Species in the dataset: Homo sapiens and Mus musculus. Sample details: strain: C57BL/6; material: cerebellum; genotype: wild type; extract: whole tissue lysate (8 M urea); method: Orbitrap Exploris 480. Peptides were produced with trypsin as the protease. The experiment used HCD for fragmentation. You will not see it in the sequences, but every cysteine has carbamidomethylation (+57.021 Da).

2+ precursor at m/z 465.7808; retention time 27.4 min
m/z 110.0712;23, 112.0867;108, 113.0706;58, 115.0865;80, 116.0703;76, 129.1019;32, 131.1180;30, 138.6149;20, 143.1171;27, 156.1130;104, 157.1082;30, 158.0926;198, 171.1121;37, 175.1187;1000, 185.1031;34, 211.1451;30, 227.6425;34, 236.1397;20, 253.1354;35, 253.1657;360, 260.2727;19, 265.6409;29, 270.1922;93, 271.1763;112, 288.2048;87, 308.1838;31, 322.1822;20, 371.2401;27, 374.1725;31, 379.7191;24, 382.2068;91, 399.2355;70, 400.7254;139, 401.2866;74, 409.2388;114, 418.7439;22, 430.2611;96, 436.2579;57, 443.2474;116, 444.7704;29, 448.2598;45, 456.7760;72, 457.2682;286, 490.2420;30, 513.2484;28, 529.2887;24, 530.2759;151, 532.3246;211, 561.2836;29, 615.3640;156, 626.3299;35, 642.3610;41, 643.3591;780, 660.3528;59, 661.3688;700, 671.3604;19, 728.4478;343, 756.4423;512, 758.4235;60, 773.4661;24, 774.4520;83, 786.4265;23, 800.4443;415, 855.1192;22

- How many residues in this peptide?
  The peptide has 7 residues.

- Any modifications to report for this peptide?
  No, nothing to report.

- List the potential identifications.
    LREMLIR - 0.99

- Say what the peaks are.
  y1 175.12, y2 288.20, y3 401.29, y4 532.32, y5 661.37, y6^2+ 409.24, b2 270.19, b3 399.24, b4 530.28, b4^2+ 265.64, b5 643.36, b5^2+ 322.18, b6 756.44, y1-H2O 157.11, y1-NH3 158.09, y2-NH3 271.18, y6-NH3 800.44, y6-NH3^2+ 400.73, b2-NH3 253.17, b3-NH3 382.21, b4-NH3 513.25, b5-NH3 626.33, a3 371.24, a5 615.36, a6 728.45, prec-H2O^2+ 456.78, prec-NH3^2+ 457.27, EML internal 374.17, R-NH3 immonium 112.09

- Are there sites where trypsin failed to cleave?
  1 (after R2).

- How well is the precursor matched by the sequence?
  Since the calculated m/z is 465.7813, the error works out to -1.1 ppm.